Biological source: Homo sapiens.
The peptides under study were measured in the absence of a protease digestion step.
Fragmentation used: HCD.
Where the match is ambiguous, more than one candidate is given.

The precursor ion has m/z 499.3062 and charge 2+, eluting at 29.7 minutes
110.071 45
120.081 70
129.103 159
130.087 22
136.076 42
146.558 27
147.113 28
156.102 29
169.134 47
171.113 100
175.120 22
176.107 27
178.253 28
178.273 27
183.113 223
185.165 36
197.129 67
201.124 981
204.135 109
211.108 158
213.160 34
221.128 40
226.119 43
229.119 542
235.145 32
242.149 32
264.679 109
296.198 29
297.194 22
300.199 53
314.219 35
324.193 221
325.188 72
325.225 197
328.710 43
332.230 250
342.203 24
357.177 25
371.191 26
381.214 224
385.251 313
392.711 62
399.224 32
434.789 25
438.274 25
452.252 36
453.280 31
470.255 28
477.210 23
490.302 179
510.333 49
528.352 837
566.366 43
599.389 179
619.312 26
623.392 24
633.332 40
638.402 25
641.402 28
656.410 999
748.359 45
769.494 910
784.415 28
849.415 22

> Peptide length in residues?
It contains 10 residues.

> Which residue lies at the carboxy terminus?
Lysine (K)

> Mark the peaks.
{"147.113": "y1 +K", "204.135": "y2 +G", "332.230": "y3 +K", "528.352": "y5 +PV", "264.679": "y5(2+)", "599.389": "y6 +A", "300.199": "y6(2+)", "656.410": "y7 +G", "328.710": "y7(2+)", "769.494": "y8 +L", "385.251": "y8(2+)", "434.789": "y9(2+) +V", "229.119": "b2 +EV", "342.203": "b3 +L", "399.224": "b4 +G", "129.103": "y1-H2O", "130.087": "y1-NH3", "314.219": "y3-H2O", "211.108": "b2-H2O", "324.193": "b3-H2O", "381.214": "b4-H2O", "452.252": "b5-H2O", "201.124": "a2", "490.302": "p-H2O(2+)", "169.134": "int PV-CO", "171.113": "int LG", "185.165": "int VL-CO", "197.129": "int PV", "213.160": "int VL", "226.119": "int GAP", "242.149": "int LGA", "325.188": "int GAPV", "325.225": "int PVK"}

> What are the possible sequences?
{"EVLGAPVKGK": "99%"}

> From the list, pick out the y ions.
y1, y2, y3, y5, y6, y7, y8 and y9.